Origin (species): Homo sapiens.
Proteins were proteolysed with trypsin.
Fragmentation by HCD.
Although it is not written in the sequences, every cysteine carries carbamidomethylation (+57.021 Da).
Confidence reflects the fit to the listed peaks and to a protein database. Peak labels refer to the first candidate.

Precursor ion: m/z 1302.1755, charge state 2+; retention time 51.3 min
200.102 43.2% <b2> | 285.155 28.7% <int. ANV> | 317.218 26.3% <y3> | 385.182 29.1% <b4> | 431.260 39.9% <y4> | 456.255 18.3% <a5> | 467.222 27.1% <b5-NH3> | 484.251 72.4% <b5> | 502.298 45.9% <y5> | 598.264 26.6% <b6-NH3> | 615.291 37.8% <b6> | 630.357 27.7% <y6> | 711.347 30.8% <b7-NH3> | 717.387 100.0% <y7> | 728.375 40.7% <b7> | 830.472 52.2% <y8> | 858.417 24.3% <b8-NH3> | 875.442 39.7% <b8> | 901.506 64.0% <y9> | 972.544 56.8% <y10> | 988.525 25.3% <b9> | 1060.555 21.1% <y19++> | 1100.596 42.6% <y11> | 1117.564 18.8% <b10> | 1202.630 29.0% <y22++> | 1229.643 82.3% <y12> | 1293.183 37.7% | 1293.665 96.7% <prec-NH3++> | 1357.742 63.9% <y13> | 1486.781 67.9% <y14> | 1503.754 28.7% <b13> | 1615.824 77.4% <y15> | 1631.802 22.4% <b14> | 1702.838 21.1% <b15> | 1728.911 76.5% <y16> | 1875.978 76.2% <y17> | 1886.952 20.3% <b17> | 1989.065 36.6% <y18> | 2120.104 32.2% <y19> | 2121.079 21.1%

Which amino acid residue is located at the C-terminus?
Lysine (K).

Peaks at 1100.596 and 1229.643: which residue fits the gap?
That is a gap of 129.047, so it matches glutamate (E) (residue mass 129.043).

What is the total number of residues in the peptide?
The peptide is 24 residues long.

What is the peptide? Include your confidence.
AQANVMLFLEEKEQAALSQANGIK
ID confidence: 99%
Other contenders: -

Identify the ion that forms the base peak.
Identity of m/z 717.387: y7 - the last 7 residues (SQANGIK), charge 1+.

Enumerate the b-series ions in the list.
b2, b4, b5, b6, b7, b8, b9, b10, b13, b14, b15 and b17.

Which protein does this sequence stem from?
Tripartite motif-containing protein 16-like protein (TRIM16L, Q309B1), residues 13 to 36 (shared; other genes: 1).

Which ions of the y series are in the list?
y3, y4, y5, y6, y7, y8, y9, y10, y11, y12, y13, y14, y15, y16, y17, y18, y19 and y22.